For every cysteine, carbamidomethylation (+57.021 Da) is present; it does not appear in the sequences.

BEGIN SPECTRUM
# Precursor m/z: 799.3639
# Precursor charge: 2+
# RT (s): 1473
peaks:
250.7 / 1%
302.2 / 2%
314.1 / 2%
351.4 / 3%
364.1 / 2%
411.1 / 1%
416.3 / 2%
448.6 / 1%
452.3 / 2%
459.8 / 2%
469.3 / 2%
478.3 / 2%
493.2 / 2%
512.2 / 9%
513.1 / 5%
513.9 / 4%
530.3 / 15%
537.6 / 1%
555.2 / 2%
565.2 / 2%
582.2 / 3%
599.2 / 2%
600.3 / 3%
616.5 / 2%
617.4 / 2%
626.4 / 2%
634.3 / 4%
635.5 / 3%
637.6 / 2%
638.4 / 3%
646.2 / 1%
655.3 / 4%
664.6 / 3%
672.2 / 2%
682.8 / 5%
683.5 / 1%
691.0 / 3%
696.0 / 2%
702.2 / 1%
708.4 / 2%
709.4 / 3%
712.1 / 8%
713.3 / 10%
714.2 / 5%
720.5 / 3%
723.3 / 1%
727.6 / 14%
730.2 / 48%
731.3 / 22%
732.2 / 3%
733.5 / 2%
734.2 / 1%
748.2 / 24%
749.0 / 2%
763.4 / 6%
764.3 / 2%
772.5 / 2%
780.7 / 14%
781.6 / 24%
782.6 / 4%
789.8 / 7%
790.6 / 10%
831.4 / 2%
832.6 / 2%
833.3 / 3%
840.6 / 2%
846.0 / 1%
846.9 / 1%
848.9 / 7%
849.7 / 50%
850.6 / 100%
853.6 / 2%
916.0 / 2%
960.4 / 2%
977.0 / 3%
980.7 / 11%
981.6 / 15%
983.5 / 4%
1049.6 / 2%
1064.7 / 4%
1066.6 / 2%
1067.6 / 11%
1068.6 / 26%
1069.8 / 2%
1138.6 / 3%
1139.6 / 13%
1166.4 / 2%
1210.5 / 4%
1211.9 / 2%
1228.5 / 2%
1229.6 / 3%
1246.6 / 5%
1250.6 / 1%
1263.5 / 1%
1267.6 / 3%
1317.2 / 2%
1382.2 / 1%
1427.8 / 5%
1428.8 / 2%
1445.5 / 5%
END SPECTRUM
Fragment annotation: 512.2 (b5-H2O) | 530.3 (b5) | 600.3 (b6-NH3) | 638.4 (y6) | 730.2 (b7-H2O) | 748.2 (b7) | 749.0 (b7 isotope) | 790.6 (precursor-H2O++) | 850.6 (y8) | 960.4 (b9) | 981.6 (y9) | 1068.6 (y10) | 1139.6 (y11) | 1228.5 (b12-H2O) | 1229.6 (b12-NH3) | 1246.6 (b12) | 1267.6 (y12) | 1427.8 (b14-H2O) | 1428.8 (b14-H2O isotope) | 1445.5 (b14)
Candidate: NTDQASMPDNTAAQK(+6.02) (confidence 99%)
Chemical formula: C56[13C]6H102N20O27S; Mass error: -0.8 ppm; Intensity explained: 47%; Bond coverage: 8 of 14; Order taken from the database: N1-D3, P8-D9, N10-A12, A13-Q14

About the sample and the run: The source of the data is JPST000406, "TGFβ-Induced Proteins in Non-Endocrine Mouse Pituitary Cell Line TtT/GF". The biological source of the sample is Mus musculus. Experimental condition: strain: TtT/GF; material: cultured cells; silac mix: vehicle (light) and SB431542 TGFβ receptor I inhibitor (heavy); fraction: fraction 2. The proteins had been digested by trypsin. The mass spectrometer used for acquisition was LTQ Orbitrap. The fragment scans are low resolution (about ±0.5 m/z).